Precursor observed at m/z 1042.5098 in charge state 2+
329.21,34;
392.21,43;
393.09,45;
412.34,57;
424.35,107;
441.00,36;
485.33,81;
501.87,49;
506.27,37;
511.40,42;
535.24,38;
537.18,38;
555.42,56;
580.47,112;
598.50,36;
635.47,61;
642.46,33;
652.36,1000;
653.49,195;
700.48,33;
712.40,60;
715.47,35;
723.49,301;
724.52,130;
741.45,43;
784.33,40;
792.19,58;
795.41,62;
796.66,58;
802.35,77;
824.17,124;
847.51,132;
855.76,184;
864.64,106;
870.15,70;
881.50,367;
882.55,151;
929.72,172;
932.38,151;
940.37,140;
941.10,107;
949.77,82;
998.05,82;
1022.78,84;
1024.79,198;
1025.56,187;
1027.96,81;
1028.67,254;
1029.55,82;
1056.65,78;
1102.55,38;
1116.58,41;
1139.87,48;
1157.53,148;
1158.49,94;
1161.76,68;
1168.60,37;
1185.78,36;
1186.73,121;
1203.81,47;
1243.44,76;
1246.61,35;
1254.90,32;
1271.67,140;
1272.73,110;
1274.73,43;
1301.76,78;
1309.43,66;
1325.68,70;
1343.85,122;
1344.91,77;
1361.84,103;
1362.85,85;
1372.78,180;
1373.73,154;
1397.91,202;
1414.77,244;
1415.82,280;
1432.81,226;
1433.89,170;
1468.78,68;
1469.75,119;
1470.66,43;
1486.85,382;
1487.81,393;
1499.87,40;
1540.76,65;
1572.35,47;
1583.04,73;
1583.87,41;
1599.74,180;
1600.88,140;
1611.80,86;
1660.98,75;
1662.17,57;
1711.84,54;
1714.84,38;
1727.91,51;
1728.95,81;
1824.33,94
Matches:
#1 SVGIQINTNEFGTAPMYNK: confident
Calculated mass: 2083.0044 Da; Error: +0.3 ppm; Share of listed intensity explained: 64%; Source protein: Pyridine nucleotide-disulphide oxidoreductase (NWMN_1388, A0A0H3K8L5); Neutral mass: 2083.005 Da
Annotation: 329.21: a4, 424.35: y3, 485.33: b5, 555.42: y4, 580.47: b6-H2O, 598.50: b6, 635.47: y5-NH3, 652.36: y5, 653.49: y5 isotope, 712.40: b7, 723.49: y6, 724.52: y6 isotope, 795.41: b8-H2O, 881.50: y8, 882.55: y8 isotope, 949.77: y17^2+, 1028.67: y9, 1029.55: y9 isotope, 1056.65: b10, 1157.53: y10, 1158.49: y10 isotope, 1185.78: b11-H2O, 1186.73: b11-NH3, 1203.81: b11, 1271.67: y11, 1272.73: y11 isotope, 1343.85: b13-H2O, 1344.91: b13-H2O isotope, 1361.84: b13, 1362.85: b13 isotope, 1372.78: y12, 1373.73: y12 isotope, 1414.77: b14-H2O, 1415.82: b14-NH3, 1432.81: b14, 1433.89: b14 isotope, 1468.78: y13-H2O, 1469.75: y13-NH3, 1470.66: y13-NH3 isotope, 1486.85: y13, 1487.81: y13 isotope, 1599.74: y14, 1600.88: y14 isotope, 1660.98: b16, 1662.17: b16 isotope, 1727.91: y15

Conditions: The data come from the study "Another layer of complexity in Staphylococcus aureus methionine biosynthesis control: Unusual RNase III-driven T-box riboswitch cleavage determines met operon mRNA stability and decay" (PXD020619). organism=Staphylococcus aureus subsp. aureus str. Newman. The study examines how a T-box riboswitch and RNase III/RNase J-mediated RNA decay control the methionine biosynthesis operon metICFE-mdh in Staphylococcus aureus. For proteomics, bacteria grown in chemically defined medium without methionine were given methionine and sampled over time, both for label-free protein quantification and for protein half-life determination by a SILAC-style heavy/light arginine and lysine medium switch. Glass-bead lysis, TCEP reduction, iodoacetamide alkylation, tryptic in-solution digest, C18 ZipTip desalting; nanoLC (20 cm C18, 180 min acetonitrile gradient) on Orbitrap Elite/Velos Pro, full scan at 60,000 resolution, top-20 CID MS/MS in ion trap. The sample: strain: Newman; material: cells; medium: chemically defined medium without methionine; treatment: methionine addition after methionine deprivation; dose: 10 mM methionine. Protein cleavage by trypsin. Expect fragment mass errors of up to 0.5 m/z.